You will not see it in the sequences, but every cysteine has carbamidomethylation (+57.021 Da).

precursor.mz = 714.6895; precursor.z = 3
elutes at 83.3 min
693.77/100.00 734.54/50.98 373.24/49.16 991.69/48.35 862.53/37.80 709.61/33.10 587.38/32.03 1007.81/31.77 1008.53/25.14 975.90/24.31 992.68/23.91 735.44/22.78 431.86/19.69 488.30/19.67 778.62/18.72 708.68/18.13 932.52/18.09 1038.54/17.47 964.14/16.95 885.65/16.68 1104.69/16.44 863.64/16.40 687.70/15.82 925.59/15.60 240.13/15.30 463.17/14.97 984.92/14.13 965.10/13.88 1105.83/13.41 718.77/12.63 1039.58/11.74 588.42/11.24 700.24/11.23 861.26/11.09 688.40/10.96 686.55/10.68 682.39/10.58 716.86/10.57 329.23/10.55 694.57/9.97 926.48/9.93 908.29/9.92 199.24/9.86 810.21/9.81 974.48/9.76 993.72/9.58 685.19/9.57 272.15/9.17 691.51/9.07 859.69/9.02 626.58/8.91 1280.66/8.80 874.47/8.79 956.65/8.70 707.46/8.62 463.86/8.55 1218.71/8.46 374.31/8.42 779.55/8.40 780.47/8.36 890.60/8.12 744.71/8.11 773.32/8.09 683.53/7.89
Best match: KSFNDDAM[Oxidation]LIEKFVDTPR
Estimated probability: 0.99
Could also be: none
PTMs: oxidation on M8; Molecular formula: C94H148N24O31S; Bond coverage: 13 of 17; Measured neutral mass: 2141.047 Da; Order not shown by the fragments: N4-D6, A7-M8, P17-R18
Assigned peaks:
272.15	y2
373.24	y3
374.31	y3+i
431.86	y7^2
463.17	b8^2
488.30	y4
587.38	y5
588.42	y5+i
707.46	b6
709.61	y12-H2O^2
718.77	y12^2
734.54	y6
735.44	y6+i
778.62	b13^2
862.53	y7
863.64	y7+i
885.65	b15^2
890.60	y15^2
925.59	b8
926.48	b8+i
964.14	y16^2
991.69	y8
992.68	y8+i
1007.81	y17^2
1038.54	b9
1039.58	b9+i
1104.69	y9
1105.83	y9+i
1280.66	b11

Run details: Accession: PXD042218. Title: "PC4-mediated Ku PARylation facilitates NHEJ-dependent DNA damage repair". Organism: Homo sapiens. Experimental condition: strain: Huh7; material: cell lysate; treatment: immunoprecipitation with anti-PC4 antibody; extract: anti-PC4 immunoprecipitate. Cleaved with trypsin. The mass spectrometer used was Orbitrap Fusion, with HCD as the fragmentation method. Fragment m/z values are accurate only to about 0.5.